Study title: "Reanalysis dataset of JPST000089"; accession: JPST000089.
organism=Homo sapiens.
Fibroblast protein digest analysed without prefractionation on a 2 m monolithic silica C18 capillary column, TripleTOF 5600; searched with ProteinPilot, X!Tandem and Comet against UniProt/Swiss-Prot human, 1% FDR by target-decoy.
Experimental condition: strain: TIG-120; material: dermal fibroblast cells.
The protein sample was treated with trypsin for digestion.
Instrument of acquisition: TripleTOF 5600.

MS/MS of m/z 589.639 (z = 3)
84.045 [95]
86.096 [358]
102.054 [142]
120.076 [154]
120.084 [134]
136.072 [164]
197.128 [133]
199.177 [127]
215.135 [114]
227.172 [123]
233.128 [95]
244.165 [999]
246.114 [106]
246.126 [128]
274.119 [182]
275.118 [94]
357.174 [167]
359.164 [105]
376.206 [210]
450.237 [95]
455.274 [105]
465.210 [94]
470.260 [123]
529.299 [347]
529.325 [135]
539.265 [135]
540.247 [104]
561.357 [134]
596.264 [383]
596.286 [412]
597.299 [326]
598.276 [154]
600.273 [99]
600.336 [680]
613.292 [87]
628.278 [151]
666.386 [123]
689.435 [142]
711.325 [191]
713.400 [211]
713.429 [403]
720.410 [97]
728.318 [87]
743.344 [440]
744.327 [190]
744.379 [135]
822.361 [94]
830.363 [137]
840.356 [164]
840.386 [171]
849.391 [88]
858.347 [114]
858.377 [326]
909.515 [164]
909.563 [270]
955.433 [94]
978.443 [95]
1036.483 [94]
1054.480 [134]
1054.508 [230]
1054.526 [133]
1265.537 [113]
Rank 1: FGPYYTEPVIAGLDPK, probability 0.99
PTMs: none | Theoretical neutral mass: 1765.8927 Da | Share of listed intensity explained: 39% | Bonds covered: 8 of 15 | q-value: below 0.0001 | Protein match: Proteasome subunit beta type-3 (PSMB3, P49720) | Residues: 100-115 | Organism: Homo sapiens | Observed mass: 1765.895 Da | Residues the ladder does not order: F1-Y4, T6-E7, G12-D14, P15-K16
Peak labels:
84.045  immonium E-H2O
86.096  immonium L/I
102.054  immonium E
120.084  immonium F
244.165  y2
455.274  y9(2+)
465.210  b4
529.299  y5
600.336  y6
628.278  b5
711.325  b6-H2O
713.429  y7
840.356  b7-H2O
858.377  b7
955.433  b8
1036.483  b9-H2O
1054.480  b9